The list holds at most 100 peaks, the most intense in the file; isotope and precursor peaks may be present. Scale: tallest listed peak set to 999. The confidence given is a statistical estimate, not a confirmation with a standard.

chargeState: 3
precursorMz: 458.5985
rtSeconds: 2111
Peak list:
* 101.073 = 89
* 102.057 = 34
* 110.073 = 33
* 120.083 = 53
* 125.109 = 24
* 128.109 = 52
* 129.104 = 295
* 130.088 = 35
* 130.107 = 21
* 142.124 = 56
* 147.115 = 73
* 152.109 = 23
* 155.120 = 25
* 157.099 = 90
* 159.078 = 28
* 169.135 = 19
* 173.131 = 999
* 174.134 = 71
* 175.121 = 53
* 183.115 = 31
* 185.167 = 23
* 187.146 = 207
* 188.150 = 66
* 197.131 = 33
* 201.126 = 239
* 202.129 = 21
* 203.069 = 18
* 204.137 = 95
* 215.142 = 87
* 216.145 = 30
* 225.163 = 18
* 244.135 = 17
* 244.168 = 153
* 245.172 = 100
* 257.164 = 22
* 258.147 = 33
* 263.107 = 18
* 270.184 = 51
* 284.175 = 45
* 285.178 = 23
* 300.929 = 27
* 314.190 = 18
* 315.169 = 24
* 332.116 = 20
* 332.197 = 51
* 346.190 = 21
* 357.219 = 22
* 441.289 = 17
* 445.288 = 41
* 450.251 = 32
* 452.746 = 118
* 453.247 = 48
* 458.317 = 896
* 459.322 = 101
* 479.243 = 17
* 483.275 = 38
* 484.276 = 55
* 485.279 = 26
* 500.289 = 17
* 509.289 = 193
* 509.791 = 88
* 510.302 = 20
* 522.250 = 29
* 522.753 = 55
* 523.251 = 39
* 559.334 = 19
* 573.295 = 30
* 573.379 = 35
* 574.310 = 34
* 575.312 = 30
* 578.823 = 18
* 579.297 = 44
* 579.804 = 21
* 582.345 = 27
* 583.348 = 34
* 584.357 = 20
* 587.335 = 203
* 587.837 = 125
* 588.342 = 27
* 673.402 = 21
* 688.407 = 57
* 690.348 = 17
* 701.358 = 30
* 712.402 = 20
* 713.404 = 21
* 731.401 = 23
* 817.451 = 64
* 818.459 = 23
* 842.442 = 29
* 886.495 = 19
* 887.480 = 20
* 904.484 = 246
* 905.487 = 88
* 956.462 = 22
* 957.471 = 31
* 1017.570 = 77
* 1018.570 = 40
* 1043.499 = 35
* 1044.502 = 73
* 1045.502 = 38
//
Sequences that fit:
  TVGVISEDKIQGK, confident, 99%
Cleavages seen: 10 of 12
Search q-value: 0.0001
Measured neutral mass: 1372.774 Da
Residues the ladder does not order: T1-V2, K9-I10
Fragment matches: 101.073 imm Q, 102.057 imm E, 129.104 y1-H2O, 130.088 y1-NH3, 130.107 y1-H2O 13C, 147.115 y1, 157.099 int. VG, 173.131 a2, 174.134 a2 13C, 183.115 b2-H2O, 201.126 b2, 202.129 b2 13C, 204.137 y2, 258.147 b3, 270.184 int. GVI, 315.169 y3-NH3, 332.197 y3, 357.219 b4, 452.746 y8++, 453.247 y8++ 13C, 485.279 int. DKIQ, 500.289 y9-H2O++, 509.289 y9++, 509.791 y9++ 13C, 573.379 y5, 578.823 y11-NH3++, 587.335 y11++, 587.837 y11++ 13C, 588.342 y11++ 13C2, 688.407 y6, 817.451 y7, 818.459 y7 13C, 904.484 y8, 905.487 y8 13C, 1017.570 y9, 1018.570 y9 13C

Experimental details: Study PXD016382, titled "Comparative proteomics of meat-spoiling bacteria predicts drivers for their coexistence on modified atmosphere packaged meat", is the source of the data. The protein sample was treated with trypsin for digestion. Fragment spectra were generated by HCD and measured on Q Exactive HF-X.